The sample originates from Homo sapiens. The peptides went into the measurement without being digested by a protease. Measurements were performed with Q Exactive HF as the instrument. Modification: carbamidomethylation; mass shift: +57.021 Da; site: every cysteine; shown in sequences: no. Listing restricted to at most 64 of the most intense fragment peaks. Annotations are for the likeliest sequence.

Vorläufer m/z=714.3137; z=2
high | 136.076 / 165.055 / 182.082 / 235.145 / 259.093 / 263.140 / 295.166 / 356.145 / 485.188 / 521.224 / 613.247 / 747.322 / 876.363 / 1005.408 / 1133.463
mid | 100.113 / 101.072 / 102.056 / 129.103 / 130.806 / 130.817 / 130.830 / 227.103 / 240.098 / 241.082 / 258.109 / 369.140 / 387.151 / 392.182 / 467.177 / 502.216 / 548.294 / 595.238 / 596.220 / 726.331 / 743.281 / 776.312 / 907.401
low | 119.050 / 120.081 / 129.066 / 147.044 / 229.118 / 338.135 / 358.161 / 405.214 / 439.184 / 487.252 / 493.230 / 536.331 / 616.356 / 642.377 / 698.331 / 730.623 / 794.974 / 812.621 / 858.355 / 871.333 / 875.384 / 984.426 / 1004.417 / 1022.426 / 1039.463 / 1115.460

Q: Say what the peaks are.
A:
182.082: y1
613.247: int. PEEEQ
136.076: imm. Y
1133.463: b9
235.145: a2
876.363: b7
521.224: b4
356.145: int. EEP
485.188: int. EEPE
295.166: y2
1005.408: b8
263.140: b2
747.322: b6
259.093: int. EE
392.182: b3
726.331: int. PEEEQL
102.056: imm. E
227.103: int. EP
241.082: int. EE-H2O
369.140: int. EEQ-H2O
258.109: int. EQ
101.072: imm. Q
240.098: int. EQ-H2O
387.151: int. EEQ
907.401: y7
338.135: int. EEP-H2O
858.355: b7-H2O
1115.460: b9-H2O
405.214: y3-H2O
493.230: a4
229.118: int. VE
358.161: int. VEE

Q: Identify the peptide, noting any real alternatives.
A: YVEEPEEEQLY
Certainty: 99%
Competing matches: none in contention